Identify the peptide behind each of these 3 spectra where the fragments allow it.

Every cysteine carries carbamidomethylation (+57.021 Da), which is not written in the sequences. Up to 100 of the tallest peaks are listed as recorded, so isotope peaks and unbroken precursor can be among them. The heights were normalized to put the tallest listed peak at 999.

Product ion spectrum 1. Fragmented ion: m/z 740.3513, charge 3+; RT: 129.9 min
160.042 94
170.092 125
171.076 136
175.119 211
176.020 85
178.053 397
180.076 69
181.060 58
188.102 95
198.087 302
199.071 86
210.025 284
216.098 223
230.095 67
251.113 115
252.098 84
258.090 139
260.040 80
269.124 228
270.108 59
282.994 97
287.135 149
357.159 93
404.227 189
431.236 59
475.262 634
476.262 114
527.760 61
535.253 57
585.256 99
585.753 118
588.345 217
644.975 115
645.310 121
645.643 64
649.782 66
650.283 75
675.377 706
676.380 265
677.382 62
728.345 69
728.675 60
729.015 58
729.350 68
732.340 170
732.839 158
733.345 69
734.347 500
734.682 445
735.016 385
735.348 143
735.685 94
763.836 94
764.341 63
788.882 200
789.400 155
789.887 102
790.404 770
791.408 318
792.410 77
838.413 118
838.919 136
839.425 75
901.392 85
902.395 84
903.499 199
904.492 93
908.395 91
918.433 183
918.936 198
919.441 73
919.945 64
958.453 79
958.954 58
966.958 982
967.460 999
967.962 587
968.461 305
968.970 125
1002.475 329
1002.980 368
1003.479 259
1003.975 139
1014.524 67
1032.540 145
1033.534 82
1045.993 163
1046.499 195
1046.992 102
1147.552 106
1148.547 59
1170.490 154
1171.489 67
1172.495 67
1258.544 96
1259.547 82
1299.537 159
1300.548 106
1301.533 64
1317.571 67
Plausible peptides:
* QSAPCVLFFDELDSIATQR and a sodium ion in place of a proton (+21.982 Da), position not fixed by the fragments - probable, 90%
What each peak is: 175.12 = y1, 188.10 = a2, 198.09 = b2-H2O, 199.07 = b2-NH3, 216.10 = b2, 230.10 = int(PC-CO), 258.09 = int(PC), 269.12 = b3-H2O, 270.11 = b3-NH3, 287.14 = b3, 357.16 = int(PCV), 404.23 = y3, 475.26 = y4, 476.26 = y4 13C, 588.35 = y5, 644.98 = y16+++, 645.31 = y16+++ 13C, 645.64 = y16+++ 13C2, 675.38 = y6, 676.38 = y6 13C, 677.38 = y6 13C2, 732.34 = y12++, 732.84 = y12++ 13C, 733.35 = y12++ 13C2, 734.35 = precursor-H2O+++, 734.68 = precursor-H2O+++ 13C, 735.02 = precursor-H2O+++ 13C2, 735.35 = precursor-H2O+++ 13C3, 788.88 = y13++, 790.40 = y7, 791.41 = y7 13C, 792.41 = y7 13C2, 838.41 = y14++, 838.92 = y14++ 13C, 839.43 = y14++ 13C2, 903.50 = y8, 918.43 = y15++, 918.94 = y15++ 13C, 919.44 = y15++ 13C2, 919.95 = y15++ 13C3, 958.45 = y16-NH3++, 958.95 = y16-NH3++ 13C, 966.96 = y16++, 967.46 = y16++ 13C, 967.96 = y16++ 13C2, 968.46 = y16++ 13C3, 1002.48 = y17++, 1002.98 = y17++ 13C, 1003.48 = y17++ 13C2, 1003.98 = y17++ 13C3, 1014.52 = y9-H2O, 1032.54 = y9, 1033.53 = y9 13C, 1045.99 = y18++, 1046.50 = y18++ 13C, 1046.99 = y18++ 13C2, 1170.49 = b10-NH3, 1171.49 = b10-NH3 13C, 1172.50 = b10-NH3 13C2, 1299.54 = b11-NH3, 1300.55 = b11-NH3 13C

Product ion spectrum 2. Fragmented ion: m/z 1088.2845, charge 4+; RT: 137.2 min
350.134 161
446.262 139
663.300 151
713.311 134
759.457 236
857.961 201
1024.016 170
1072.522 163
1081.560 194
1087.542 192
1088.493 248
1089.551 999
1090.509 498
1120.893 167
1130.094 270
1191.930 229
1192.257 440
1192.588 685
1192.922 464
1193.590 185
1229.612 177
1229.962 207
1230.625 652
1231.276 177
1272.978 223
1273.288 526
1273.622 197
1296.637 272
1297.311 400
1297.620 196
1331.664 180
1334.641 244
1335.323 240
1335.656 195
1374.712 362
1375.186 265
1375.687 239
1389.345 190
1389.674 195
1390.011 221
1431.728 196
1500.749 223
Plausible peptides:
* ALYDAELSQMQTHISDTSVVLSMDNNRN[Deamidated]LDLDSIIAEVK - unlikely, 15%
* ALYDAELSQMQTHISDTSVVLSMDNN[Deamidated]RNLDLDSIIAEVK - unlikely, 15%
* ALYDAELSQMQTHISDTSVVLSMDN[Deamidated]NRNLDLDSIIAEVK - unlikely, 10%
The site of the modification is ambiguous.
What each peak is (top candidate): 350.13 = int(YDA), 446.26 = y4, 663.30 = b6, 759.46 = y7, 857.96 = y15++, 1072.52 = y19-NH3++, 1229.96 = y33+++, 1272.98 = y34+++, 1296.64 = y35+++, 1331.66 = y24++, 1375.19 = y25++, 1375.69 = y25++ 13C, 1389.35 = y37+++, 1389.67 = y37+++ 13C, 1390.01 = y37+++ 13C2, 1431.73 = y26++

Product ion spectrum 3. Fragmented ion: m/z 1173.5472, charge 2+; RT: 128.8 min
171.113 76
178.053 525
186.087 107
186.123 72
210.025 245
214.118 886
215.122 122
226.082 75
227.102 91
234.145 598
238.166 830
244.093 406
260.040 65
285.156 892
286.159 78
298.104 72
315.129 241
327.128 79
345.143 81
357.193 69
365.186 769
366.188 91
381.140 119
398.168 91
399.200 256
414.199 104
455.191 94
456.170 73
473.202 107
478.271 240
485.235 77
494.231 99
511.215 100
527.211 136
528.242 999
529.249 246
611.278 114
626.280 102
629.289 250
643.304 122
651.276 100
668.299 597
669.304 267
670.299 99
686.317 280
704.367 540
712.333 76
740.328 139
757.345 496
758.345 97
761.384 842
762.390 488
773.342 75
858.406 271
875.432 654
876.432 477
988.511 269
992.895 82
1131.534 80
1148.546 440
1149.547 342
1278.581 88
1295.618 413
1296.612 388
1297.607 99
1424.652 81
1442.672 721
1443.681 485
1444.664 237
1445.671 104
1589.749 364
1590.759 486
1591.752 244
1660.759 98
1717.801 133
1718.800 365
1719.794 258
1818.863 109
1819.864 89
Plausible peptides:
* [Carbamyl]-AVANETGAFFFCINGPEIMSK - likely, 80%
What each peak is: 171.11 = int(VA), 186.09 = int(AN), 186.12 = a2, 214.12 = b2, 215.12 = b2 13C, 226.08 = int(NE-H2O), 227.10 = int(PE), 234.15 = y2, 244.09 = int(NE), 285.16 = b3, 286.16 = b3 13C, 315.13 = int(ANE), 327.13 = int(NET-H2O), 345.14 = int(NET), 365.19 = y3, 366.19 = y3 13C, 398.17 = int(NGPE), 399.20 = b4, 414.20 = int(VANE), 478.27 = y4, 511.22 = b5-NH3, 528.24 = b5, 529.25 = b5 13C, 611.28 = b6-H2O, 629.29 = b6, 668.30 = b7-H2O, 669.30 = b7-H2O 13C, 686.32 = b7, 704.37 = y6, 740.33 = b8-NH3, 757.35 = b8, 758.35 = b8 13C, 761.38 = y7, 762.39 = y7 13C, 858.41 = y8-NH3, 875.43 = y8, 876.43 = y8 13C, 988.51 = y9, 1131.53 = y10-NH3, 1148.55 = y10, 1149.55 = y10 13C, 1278.58 = y11-NH3, 1295.62 = y11, 1296.61 = y11 13C, 1297.61 = y11 13C2, 1424.65 = y12-H2O, 1442.67 = y12, 1443.68 = y12 13C, 1589.75 = y13, 1590.76 = y13 13C, 1591.75 = y13 13C2, 1717.80 = y15, 1818.86 = y16, 1819.86 = y16 13C

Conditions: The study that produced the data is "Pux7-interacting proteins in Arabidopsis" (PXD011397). Sample origin: Arabidopsis thaliana. GFP-Trap affinity pull-downs from Arabidopsis seedlings expressing GFP-PUX7, free GFP, or non-transgenic wild type were analysed by mass spectrometry to identify proteins interacting with the autophagy receptor PUX7, a Cdc48 adaptor. Three independent biological replicates per genotype were analysed. Conditions of this sample: material: seedlings; medium: liquid GM medium; extract: GFP-Trap pull-down eluate. Cleavage enzyme: trypsin. MS2 spectra: HCD, acquired on Q Exactive.